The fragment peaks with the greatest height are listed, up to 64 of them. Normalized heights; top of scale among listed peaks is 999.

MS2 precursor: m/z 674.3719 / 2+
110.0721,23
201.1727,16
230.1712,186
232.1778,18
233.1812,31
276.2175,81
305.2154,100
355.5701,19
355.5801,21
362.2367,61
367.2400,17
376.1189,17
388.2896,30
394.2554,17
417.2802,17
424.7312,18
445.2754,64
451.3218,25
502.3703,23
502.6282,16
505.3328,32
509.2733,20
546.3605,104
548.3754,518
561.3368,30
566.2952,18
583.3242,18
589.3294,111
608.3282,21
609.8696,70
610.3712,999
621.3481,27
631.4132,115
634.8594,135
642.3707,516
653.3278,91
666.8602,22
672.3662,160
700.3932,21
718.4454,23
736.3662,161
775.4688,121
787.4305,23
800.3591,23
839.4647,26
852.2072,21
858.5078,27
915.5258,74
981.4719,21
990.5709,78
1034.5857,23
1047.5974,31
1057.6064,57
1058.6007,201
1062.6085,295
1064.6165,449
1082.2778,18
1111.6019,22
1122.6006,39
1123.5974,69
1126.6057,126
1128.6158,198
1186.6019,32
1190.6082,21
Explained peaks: 305.2154 (cleaved tag), 362.2367 (b1), 445.2754 (b2-CH4SO), 451.3218 (y1), 509.2733 (b2), 548.3754 (y2), 566.2952 (b3), 589.3294 (b4-CH4SO), 631.4132 (y3-CH4SO), 642.3707 (precursor-CH4SO++), 653.3278 (b4), 718.4454 (y4-CH4SO), 736.3662 (b5-CH4SO), 775.4688 (y5-CH4SO), 800.3591 (b5), 839.4647 (y5)
Rank 1: [TMTpro]-GM[Oxidation]GSM[Oxidation]PK[TMTpro]
Estimated probability: 90%
Modified residues: a TMTpro tag on the N-terminus, oxidation on M2, oxidation on M5 and a TMTpro tag on K7 | Formula: C44[13C]14H100N10[15N]4O17S2 | Calculated mass: 1346.7183 Da | Share of listed intensity explained: 33% | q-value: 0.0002 | Protein: Coronin-1B (Coro1b, Q9WUM3) | Location: 318-324 | Precursor neutral mass: 1346.729 Da | Order not fixed by the main ion series: none

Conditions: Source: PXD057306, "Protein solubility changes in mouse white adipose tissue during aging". Sample origin: Mus musculus. Conditions of this sample: run type: fraction series; material: white adipose tissue; fraction: basic pH reverse phase fraction 34. The sample was digested using trypsin. MS instrument: Q Exactive HF | fragmentation: HCD.